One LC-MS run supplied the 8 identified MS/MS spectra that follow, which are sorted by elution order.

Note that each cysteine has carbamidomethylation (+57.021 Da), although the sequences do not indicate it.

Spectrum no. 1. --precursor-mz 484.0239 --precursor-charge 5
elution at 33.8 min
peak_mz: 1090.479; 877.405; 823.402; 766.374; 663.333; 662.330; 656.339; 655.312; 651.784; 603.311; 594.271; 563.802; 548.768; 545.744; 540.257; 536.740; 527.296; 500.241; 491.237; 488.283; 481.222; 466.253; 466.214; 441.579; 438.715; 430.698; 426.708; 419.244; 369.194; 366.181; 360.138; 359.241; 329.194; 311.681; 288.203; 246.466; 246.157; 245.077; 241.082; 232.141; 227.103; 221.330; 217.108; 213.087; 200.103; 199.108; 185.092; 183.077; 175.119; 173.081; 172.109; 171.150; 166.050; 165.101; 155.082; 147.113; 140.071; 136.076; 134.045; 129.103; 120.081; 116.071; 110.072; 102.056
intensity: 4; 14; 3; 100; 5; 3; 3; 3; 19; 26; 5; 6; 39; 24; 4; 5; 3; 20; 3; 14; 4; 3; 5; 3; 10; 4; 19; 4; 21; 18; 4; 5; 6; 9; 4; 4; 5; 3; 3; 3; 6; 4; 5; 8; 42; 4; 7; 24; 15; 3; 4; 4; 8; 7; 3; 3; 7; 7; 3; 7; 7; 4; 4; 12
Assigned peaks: 175.119 (y1 +R), 232.141 (y2 +G), 329.194 (y3 +P), 165.101 (y3(2+)), 466.253 (y4 +H), 311.681 (y5(2+) +R), 369.194 (y6(2+) +D), 246.466 (y6(3+)), 426.708 (y7(2+) +D), 500.241 (y8(2+) +F), 548.768 (y9(2+) +P), 366.181 (y9(3+)), 360.138 (b3 +ETE), 491.237 (y8-18(2+)), 540.257 (y9-17(2+)), 213.087 (b2-18), 1090.479 (b9-18), 545.744 (b9-18(2+)), 594.271 (b10-18(2+)), 651.784 (b11-18(2+)), 102.056 (a1), 155.082 (internal PG), 110.072 (immonium H), 120.081 (immonium F), 136.076 (immonium Y)
ID: ETEEYRKGDPDPFDDRHPGR 0.99
Mods: none
Formula: C102H150N32O37
Calculated monoisotopic mass: 2415.0840 Da
Precursor error: -0.3 ppm
Species: Homo sapiens
Neutral mass: 2415.083 Da

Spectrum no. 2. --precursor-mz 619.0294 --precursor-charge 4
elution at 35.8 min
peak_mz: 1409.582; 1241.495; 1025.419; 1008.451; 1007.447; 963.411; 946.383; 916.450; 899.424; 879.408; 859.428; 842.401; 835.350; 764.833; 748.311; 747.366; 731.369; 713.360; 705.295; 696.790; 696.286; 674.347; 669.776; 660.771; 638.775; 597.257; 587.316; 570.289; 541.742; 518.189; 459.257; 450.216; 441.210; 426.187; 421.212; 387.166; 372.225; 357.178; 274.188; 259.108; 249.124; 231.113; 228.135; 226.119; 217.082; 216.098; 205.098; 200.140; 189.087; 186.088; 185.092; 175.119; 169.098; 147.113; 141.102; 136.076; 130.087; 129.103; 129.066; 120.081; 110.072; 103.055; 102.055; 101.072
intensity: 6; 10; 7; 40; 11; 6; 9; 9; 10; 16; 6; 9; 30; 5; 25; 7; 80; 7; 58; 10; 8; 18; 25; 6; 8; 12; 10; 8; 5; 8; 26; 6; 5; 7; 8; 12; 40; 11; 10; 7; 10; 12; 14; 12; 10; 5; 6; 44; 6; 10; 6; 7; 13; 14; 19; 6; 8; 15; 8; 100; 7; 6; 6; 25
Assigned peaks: 147.113 (y1 +K), 372.225 (y3 +PQ), 459.257 (y4 +S), 587.316 (y5 +Q), 674.347 (y6 +S), 731.369 (y7 +G), 859.428 (y8 +Q), 916.450 (y9 +G), 169.098 (b2 +AP), 597.257 (b11(2+)), 1409.582 (b13 +TD), 705.295 (b13(2+)), 129.103 (y1-18), 130.087 (y1-17), 570.289 (y5-17), 713.360 (y7-18), 842.401 (y8-17), 421.212 (y8-18(2+)), 899.424 (y9-17), 450.216 (y9-17(2+)), 638.775 (b12-18(2+)), 696.286 (b13-18(2+)), 141.102 (a2), 228.135 (a3), 185.092 (internal PS), 186.088 (internal GQ), 189.087 (internal SE-28), 205.098 (internal FG), 216.098 (internal SQ), 217.082 (internal SE), 226.119 (internal PQ), 441.210 (internal QSPQ), 101.072 (immonium Q), 102.055 (immonium E), 110.072 (immonium H), 120.081 (immonium F), 696.790 (b13-18(2+)+i)
ID: APSEEELHGDQTDFGQGSQSPQK with an M+1 precursor 0.90
Mods: none
Formula: C102H154N30O42
Calculated monoisotopic mass: 2471.0837 Da
Species: Homo sapiens
Neutral mass: 2472.088 Da (M+1 peak)

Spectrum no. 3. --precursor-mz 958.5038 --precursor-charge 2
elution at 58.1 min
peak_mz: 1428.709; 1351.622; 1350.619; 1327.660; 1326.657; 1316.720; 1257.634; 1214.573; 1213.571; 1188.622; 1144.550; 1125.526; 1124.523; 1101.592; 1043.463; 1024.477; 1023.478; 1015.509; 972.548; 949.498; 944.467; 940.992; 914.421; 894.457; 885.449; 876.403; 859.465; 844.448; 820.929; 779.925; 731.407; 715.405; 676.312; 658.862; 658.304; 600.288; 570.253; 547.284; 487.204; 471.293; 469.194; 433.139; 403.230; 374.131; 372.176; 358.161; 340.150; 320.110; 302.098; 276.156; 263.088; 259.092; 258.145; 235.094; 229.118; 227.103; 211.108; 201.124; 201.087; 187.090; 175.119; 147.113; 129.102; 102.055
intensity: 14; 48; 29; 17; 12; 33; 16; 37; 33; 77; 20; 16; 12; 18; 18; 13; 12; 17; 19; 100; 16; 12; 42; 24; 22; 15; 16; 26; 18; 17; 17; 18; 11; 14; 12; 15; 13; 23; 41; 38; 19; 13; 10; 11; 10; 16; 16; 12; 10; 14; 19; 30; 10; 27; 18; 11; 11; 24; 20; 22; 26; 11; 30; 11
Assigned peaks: 147.113 (y1 +K), 276.156 (y2 +E), 547.284 (y4 +RD), 731.407 (y6 +AI), 859.465 (y7 +Q), 972.548 (y8 +L), 1101.592 (y9 +E), 1188.622 (y10 +S), 1316.720 (y11 +K), 658.862 (y11(2+)), 715.405 (y12(2+) +L), 779.925 (y13(2+) +E), 844.448 (y14(2+) +E), 229.118 (b2 +EV), 358.161 (b3 +E), 487.204 (b4 +E), 600.288 (b5 +L), 820.929 (b14(2+)), 885.449 (b15(2+) +E), 129.102 (y1-18), 258.145 (y2-18), 211.108 (b2-18), 340.150 (b3-18), 469.194 (b4-18), 102.055 (a1), 201.124 (a2), 949.498 (parent-18(2+)), 259.092 (internal EE), 372.176 (internal EEL)
ID: EVEELKSELQAIRDEK 0.99
Mods: none
Formula: C81H138N22O31
Calculated monoisotopic mass: 1914.9898 Da
Precursor error: +1.7 ppm
Species: Homo sapiens
Neutral mass: 1914.993 Da
Probably mixed in: SGGGDLTLGLEPSEEEAPR (2+, m/z 957.46): 175.119 (y1), 374.131 (b5), 914.421 (y8), 1043.463 (y9), 1213.571 (y11), 1326.657 (y12)

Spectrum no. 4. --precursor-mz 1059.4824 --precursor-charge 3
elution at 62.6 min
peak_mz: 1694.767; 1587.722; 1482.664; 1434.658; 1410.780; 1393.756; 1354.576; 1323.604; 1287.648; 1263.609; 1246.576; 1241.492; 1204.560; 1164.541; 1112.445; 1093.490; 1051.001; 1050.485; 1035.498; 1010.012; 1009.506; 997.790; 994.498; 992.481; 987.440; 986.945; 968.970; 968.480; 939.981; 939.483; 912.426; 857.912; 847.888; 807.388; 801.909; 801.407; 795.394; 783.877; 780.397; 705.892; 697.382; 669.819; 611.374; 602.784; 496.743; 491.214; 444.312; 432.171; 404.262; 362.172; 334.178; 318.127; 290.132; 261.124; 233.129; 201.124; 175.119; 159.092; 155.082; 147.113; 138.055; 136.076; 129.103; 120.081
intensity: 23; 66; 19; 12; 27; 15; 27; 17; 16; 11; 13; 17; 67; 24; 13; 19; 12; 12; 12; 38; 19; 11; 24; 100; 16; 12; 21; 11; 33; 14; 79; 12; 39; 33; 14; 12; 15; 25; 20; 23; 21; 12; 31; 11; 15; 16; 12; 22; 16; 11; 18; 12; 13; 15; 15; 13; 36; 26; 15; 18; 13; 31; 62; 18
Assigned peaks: 175.119 (y1 +R), 404.262 (y3 +TK), 780.397 (y6 +FND), 992.481 (y8 +PD), 496.743 (y8(2+)), 1204.560 (y10 +PD), 602.784 (y10(2+)), 1434.658 (y12 +TE), 1694.767 (y14 +PY), 847.888 (y14(2+)), 968.480 (y16(2+) +LK), 1323.604 (y22(2+)), 318.127 (b2 +WM), 432.171 (b3 +N), 1112.445 (b9), 1241.492 (b10 +E), 1354.576 (b11 +L), 1482.664 (b12 +K), 986.945 (b16(2+)), 290.132 (a2), 362.172 (internal PYT), 491.214 (internal PYTE), 120.081 (immonium F), 136.076 (immonium Y), 159.092 (immonium W), 987.440 (b16(2+)+i)
ID: WMNVGHEEEELKPYTEPDPDFNDTKR 0.99
Mods: none
Formula: C139H202N36O48S
Calculated monoisotopic mass: 3175.4193 Da
Precursor error: +1.9 ppm
Species: Homo sapiens
Neutral mass: 3175.425 Da

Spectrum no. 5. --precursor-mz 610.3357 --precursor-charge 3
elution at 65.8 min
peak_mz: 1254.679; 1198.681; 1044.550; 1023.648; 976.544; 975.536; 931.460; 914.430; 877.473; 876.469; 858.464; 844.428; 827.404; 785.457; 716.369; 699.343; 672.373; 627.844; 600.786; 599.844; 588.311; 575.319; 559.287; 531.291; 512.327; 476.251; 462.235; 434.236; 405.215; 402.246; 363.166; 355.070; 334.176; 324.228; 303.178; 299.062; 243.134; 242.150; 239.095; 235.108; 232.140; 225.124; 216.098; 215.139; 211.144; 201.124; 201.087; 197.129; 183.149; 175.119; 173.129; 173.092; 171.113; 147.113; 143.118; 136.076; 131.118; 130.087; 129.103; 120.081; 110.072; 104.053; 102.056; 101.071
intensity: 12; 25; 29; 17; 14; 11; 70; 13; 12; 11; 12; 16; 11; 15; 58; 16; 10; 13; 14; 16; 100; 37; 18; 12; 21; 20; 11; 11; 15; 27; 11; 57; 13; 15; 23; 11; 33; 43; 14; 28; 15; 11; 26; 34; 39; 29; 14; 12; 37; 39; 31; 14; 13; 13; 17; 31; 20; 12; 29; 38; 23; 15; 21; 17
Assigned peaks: 175.119 (y1 +R), 232.140 (y2 +G), 303.178 (y3 +A), 402.246 (y4 +V), 531.291 (y5 +E), 588.311 (y6 +G), 716.369 (y7 +Q), 844.428 (y8 +Q), 931.460 (y9 +S), 1044.550 (y10 +I), 1254.679 (y12 +PI), 627.844 (y12(2+)), 858.464 (y16(2+)), 242.150 (b2 +LQ), 405.215 (b3 +Y), 476.251 (b4 +A), 575.319 (b5 +V), 672.373 (b6 +P), 785.457 (b7 +I), 699.343 (y7-17), 827.404 (y8-17), 914.430 (y9-17), 225.124 (b2-17), 143.118 (internal AV-28), 171.113 (internal AV), 173.129 (internal IS-28), 183.149 (internal PI-28), 197.129 (internal VP), 201.124 (internal IS), 211.144 (internal PI), 216.098 (internal SQ), 235.108 (internal YA), 324.228 (internal PII), 334.176 (internal YAV), 363.166 (internal QYA), 462.235 (internal QYAV), 101.071 (immonium Q), 102.056 (immonium E), 136.076 (immonium Y)
ID: LQYAVPIISQQGEVAGR 0.99
Mods: none
Formula: C81H133N23O25
Calculated monoisotopic mass: 1827.9843 Da
Precursor error: +0.5 ppm
Species: Homo sapiens
Neutral mass: 1827.985 Da

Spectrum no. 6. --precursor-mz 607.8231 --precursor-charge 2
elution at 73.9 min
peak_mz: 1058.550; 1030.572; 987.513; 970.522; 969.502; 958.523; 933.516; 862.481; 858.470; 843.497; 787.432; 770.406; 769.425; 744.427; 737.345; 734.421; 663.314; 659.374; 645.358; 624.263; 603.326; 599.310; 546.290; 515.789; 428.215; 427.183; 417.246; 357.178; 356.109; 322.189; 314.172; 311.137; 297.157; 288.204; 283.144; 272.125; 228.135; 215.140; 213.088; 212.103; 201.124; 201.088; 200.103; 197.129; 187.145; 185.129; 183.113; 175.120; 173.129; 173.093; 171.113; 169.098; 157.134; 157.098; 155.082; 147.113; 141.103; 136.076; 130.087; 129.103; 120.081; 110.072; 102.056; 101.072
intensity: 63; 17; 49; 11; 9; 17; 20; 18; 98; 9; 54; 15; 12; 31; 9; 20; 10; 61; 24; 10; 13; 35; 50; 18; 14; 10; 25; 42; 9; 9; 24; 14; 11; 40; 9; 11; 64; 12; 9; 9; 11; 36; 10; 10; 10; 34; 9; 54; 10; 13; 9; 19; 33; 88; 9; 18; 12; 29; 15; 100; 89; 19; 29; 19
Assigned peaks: 175.120 (y1 +R), 288.204 (y2 +L), 417.246 (y3 +E), 546.290 (y4 +E), 659.374 (y5 +I), 787.432 (y6 +Q), 858.470 (y7 +A), 987.513 (y8 +E), 1058.550 (y9 +A), 157.098 (b1 +(carb)-L), 228.135 (b2 +A), 357.178 (b3 +E), 428.215 (b4 +A), 769.425 (y6-18), 770.406 (y6-17), 969.502 (y8-18), 129.103 (a1), 599.310 (parent-17(2+)), 173.093 (internal AE-28), 200.103 (internal AQ), 201.088 (internal AE), 272.125 (internal AEA), 101.072 (immonium Q), 102.056 (immonium E)
ID: (carb)-LAEAQIEELR 0.99
Mods: carbamylation on the N-terminus
Formula: C51H87N15O19
Calculated monoisotopic mass: 1213.6303 Da
Precursor error: +1.1 ppm
Species: Homo sapiens
Neutral mass: 1213.632 Da
Probably mixed in: QEDVVEDLLR (2+, m/z 608.31): 645.358 (y5), 744.427 (y6), 843.497 (y7), 958.523 (y8)

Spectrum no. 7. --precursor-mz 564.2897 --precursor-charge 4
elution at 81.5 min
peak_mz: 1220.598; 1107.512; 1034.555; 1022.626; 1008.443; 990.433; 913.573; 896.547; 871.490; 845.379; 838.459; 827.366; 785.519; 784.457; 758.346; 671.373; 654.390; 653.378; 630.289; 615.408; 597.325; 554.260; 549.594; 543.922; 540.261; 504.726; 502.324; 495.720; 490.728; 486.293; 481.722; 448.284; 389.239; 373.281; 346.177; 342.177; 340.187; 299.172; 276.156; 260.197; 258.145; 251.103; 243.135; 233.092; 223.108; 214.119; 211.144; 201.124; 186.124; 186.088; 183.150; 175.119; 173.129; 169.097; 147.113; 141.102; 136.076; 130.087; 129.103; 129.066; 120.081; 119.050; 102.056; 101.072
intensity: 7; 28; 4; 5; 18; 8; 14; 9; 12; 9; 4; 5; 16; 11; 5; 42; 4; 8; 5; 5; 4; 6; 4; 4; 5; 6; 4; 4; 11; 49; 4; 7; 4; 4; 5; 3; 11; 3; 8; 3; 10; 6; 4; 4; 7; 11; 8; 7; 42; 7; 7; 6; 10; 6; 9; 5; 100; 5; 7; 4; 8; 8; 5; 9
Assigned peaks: 147.113 (y1 +K), 276.156 (y2 +E), 389.239 (y3 +L), 486.293 (y4 +P), 671.373 (y6 +GQ), 784.457 (y7 +L), 871.490 (y8 +S), 1034.555 (y9 +Y), 630.289 (b5), 758.346 (b6 +Q), 845.379 (b7 +S), 1008.443 (b8 +Y), 504.726 (b8(2+)), 1107.512 (b9 +V), 554.260 (b9(2+)), 1220.598 (b10 +I), 129.103 (y1-18), 130.087 (y1-17), 258.145 (y2-18), 597.325 (y5-17), 827.366 (b7-18), 990.433 (b8-18), 495.720 (b8-18(2+)), 173.129 (internal SL-28), 183.150 (internal PL-28), 186.088 (internal GQ), 201.124 (internal SL), 211.144 (internal PL), 223.108 (internal SY-28), 233.092 (internal SY-18), 243.135 (internal LE), 251.103 (internal SY), 299.172 (internal LGQ), 340.187 (internal PLE), 101.072 (immonium Q), 102.056 (immonium E), 136.076 (immonium Y)
ID: YTDHLQSYVIYSLGQPLEK 0.99
Mods: none
Formula: C104H156N24O32
Calculated monoisotopic mass: 2253.1317 Da
Precursor error: -0.9 ppm
Species: Homo sapiens
Neutral mass: 2253.130 Da

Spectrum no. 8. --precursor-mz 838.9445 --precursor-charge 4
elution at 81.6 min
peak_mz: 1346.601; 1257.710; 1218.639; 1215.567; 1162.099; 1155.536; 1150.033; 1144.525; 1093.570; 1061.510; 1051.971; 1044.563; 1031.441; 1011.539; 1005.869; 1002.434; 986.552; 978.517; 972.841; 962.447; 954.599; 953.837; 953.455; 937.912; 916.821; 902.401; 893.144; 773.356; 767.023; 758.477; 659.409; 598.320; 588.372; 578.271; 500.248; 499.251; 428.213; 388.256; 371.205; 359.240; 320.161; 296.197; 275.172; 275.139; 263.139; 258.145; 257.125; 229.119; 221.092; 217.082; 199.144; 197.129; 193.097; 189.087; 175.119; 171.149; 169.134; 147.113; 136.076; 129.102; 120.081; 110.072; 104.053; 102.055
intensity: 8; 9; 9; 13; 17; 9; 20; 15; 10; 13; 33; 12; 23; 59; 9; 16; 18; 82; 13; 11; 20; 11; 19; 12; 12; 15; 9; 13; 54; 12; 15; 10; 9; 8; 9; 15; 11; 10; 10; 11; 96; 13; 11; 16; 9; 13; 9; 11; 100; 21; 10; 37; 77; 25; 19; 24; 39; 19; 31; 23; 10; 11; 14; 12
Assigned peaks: 147.113 (y1 +K), 275.172 (y2 +Q), 388.256 (y3 +L), 588.372 (y5 +SL), 659.409 (y6 +A), 758.477 (y7 +V), 954.599 (y9 +PV), 1257.710 (y12 +DTS), 1093.570 (y21(2+)), 1162.099 (y22(2+) +H), 1218.639 (y23(2+) +L), 893.144 (y25(3+) +LQ), 916.821 (y26(3+) +A), 978.517 (y28(3+) +GQ), 1011.539 (y29(3+) +V), 1044.563 (y30(3+) +V), 221.092 (b2 +GY), 320.161 (b3 +V), 129.102 (y1-18), 258.145 (y2-17), 193.097 (a2), 169.134 (internal PV-28), 171.149 (internal VV-28), 189.087 (internal TS), 197.129 (internal PV), 199.144 (internal VV), 217.082 (internal DT), 229.119 (internal VE), 257.125 (internal GQA), 263.139 (internal YV), 296.197 (internal PVV), 102.055 (immonium E), 110.072 (immonium H), 136.076 (immonium Y)
ID: GYVVGQALQLHADVENQSGKDTSPVVASLLQK with an M+1 precursor 0.90
Mods: none
Formula: C146H239N41O49
Calculated monoisotopic mass: 3350.7470 Da
Species: Homo sapiens
Neutral mass: 3351.749 Da (M+1 peak)

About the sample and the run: The sample originates from Homo sapiens. Conditions of this sample: material: bladder tissue; method: LC-MS/MS, Q Exactive HF. enzyme=trypsin. Ion dissociation was performed by HCD.